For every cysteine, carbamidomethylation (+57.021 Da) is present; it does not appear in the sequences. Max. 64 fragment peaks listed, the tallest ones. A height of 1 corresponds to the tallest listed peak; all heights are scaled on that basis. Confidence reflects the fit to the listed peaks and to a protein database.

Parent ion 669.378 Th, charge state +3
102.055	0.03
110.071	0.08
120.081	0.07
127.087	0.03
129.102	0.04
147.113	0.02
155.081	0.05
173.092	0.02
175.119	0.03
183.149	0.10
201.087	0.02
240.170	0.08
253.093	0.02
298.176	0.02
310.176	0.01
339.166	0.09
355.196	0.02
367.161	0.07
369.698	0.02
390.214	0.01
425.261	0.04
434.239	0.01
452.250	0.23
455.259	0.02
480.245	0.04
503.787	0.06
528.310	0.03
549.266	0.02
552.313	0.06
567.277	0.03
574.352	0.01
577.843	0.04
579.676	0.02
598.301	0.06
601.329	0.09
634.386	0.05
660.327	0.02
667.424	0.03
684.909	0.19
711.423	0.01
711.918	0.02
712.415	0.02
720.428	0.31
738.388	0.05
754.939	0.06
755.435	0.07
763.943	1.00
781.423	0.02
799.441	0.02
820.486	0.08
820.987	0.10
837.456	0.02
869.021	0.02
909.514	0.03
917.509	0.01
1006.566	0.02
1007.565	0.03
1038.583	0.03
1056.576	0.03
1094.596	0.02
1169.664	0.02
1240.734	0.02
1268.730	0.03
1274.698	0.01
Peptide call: Q[Ammonia-loss]TGPISATLVMTRPIKGPR - likely
Observed mass: 2005.112 Da
Identified fragments: int. GP-CO = 127.087, int. GP = 155.081, int. AT = 173.092, y1 = 175.119, int. PIS = 298.176, a4 = 339.166, int. GPIS = 355.196, b4 = 367.161, a5 = 452.250, b5 = 480.245, y9++ = 528.310, b6-H2O = 549.266, b6 = 567.277, y10++ = 577.843, y16+++ = 579.676, y11++ = 634.386, y6 = 667.424, y12++ = 684.909, y13-H2O++ = 711.423, y13-NH3++ = 711.918, y13-NH3++ M+1 = 712.415, y13++ = 720.428, y14-H2O++ = 754.939, y14-NH3++ = 755.435, y14++ = 763.943, y15++ = 820.486, y15++ M+1 = 820.987, y16++ = 869.021, y9-NH3 = 1038.583

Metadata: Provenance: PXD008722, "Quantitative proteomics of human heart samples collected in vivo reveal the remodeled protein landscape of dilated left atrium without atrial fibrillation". The sample is from Homo sapiens. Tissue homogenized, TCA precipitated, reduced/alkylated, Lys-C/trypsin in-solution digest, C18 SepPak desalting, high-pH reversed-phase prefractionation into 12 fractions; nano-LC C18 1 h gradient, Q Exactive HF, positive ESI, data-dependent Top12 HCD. Recorded for this sample: material: right atrium biopsy; clinical group: mitral valve regurgitation; fraction: 8. Protease: trypsin. How were the ions fragmented? By HCD.